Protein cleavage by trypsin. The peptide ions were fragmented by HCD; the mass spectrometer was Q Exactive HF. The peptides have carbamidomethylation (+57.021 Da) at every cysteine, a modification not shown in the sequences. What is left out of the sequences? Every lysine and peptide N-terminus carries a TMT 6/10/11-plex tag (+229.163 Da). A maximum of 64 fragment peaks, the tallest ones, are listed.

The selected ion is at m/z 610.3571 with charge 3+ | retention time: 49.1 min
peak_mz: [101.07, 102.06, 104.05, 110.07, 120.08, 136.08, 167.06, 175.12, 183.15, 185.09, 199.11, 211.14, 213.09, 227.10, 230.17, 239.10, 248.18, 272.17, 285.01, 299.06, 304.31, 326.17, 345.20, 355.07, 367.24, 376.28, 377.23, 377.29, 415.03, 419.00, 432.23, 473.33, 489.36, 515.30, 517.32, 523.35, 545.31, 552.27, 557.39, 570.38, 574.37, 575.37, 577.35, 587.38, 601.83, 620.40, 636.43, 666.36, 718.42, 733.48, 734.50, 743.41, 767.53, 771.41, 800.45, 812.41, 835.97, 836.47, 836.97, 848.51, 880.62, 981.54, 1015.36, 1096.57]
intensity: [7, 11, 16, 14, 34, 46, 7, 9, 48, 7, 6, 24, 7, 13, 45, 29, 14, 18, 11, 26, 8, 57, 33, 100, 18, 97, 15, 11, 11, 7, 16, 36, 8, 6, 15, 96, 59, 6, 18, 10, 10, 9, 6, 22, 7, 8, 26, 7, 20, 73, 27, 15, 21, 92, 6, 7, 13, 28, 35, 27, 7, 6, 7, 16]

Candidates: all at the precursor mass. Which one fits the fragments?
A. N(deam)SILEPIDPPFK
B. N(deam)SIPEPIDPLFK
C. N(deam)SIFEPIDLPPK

B. Matches among the b and y ions: 6 for A, 12 for B and 6 for C.

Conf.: 99%
Fragment annotation:
ion	m/z
imm(E)	102.06
imm(F)	120.08
int IP-CO	183.15
int DP-CO	185.09
int PE-CO	199.11
int IP	211.14
int DP	213.09
int PE	227.10
cleaved tag	230.17
int PID	326.17
b(1)	345.20
y(4)(2+)	367.24
y(1)	376.28
b(2)	432.23
a(3)	517.32
y(2)	523.35
b(3)	545.31
int PEPID	552.27
y(3)	636.43
y(4)	733.48
a(5)	743.41
b(5)	771.41
y(5)	848.51
b(7)	981.54
b(8)	1096.57